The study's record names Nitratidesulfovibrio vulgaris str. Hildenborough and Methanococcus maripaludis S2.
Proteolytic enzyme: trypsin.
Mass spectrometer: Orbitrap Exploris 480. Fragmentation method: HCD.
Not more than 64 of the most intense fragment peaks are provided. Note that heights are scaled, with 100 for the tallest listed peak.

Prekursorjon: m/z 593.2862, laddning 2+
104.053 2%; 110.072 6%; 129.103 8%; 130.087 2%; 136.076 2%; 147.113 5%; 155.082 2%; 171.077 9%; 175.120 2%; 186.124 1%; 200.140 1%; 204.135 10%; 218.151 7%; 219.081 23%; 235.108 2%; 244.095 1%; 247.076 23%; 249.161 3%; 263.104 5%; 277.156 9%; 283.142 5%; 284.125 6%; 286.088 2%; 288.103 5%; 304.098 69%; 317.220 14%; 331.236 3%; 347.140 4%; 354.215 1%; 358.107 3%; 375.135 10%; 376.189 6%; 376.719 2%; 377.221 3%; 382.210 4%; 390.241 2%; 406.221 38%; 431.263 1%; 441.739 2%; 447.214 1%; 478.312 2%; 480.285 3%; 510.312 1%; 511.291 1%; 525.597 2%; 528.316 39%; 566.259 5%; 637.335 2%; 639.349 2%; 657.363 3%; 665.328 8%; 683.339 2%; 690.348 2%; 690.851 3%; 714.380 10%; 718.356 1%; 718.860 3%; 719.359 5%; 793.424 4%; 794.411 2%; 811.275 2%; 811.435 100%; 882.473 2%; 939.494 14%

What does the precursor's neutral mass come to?
Computed: 1184.558 Da. Method: (m/z − 1.00728) × 2.

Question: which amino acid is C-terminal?
Lysine, symbol K.

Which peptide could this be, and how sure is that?
#1 DMGAPGEPGQVK - near certain

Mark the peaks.
104.053 (immonium M), 129.103 (y1-H2O), 130.087 (y1-NH3), 147.113 (y1), 155.082 (int. PG), 219.081 (a2), 247.076 (b2), 283.142 (int. PGQ), 284.125 (int. PGE), 286.088 (b3-H2O), 304.098 (b3), 347.140 (a4), 375.135 (b4), 382.210 (int. PGQV), 406.221 (y8²⁺), 431.263 (y4), 441.739 (y9²⁺), 511.291 (y5-NH3), 528.316 (y5), 566.259 (int. PGEPGQ), 639.349 (y6-H2O), 657.363 (y6), 714.380 (y7), 793.424 (y8-H2O), 794.411 (y8-NH3), 811.435 (y8), 882.473 (y9), 939.494 (y10)